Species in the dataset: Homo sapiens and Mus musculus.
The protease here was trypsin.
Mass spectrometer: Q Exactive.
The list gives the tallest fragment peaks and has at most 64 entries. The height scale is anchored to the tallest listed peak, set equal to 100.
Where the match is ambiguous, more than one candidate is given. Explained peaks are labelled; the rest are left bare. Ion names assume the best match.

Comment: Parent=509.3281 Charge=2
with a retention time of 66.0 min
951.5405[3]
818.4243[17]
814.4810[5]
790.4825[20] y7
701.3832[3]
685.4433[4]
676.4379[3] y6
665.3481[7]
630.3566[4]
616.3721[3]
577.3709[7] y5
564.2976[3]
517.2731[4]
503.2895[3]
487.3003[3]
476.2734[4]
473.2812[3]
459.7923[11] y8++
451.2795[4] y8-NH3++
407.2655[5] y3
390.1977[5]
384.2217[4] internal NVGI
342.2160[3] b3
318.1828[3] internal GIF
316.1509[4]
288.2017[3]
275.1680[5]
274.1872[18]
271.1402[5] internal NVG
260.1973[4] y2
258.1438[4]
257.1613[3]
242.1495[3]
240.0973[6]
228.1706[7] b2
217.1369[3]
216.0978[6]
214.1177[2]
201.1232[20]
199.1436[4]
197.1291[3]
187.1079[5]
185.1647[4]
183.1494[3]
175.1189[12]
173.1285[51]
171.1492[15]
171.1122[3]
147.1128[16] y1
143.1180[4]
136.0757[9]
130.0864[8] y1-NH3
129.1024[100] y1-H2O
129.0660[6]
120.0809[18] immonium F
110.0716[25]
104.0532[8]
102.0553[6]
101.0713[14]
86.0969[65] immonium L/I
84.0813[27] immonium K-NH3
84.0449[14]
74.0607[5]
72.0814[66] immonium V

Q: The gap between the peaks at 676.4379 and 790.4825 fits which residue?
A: Taking the difference yields 114.0446, in agreement with asparagine (N), residue mass 114.0429.

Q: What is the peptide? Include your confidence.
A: VKNVGIFLK
Posterior probability: 0.99
Other contenders: none found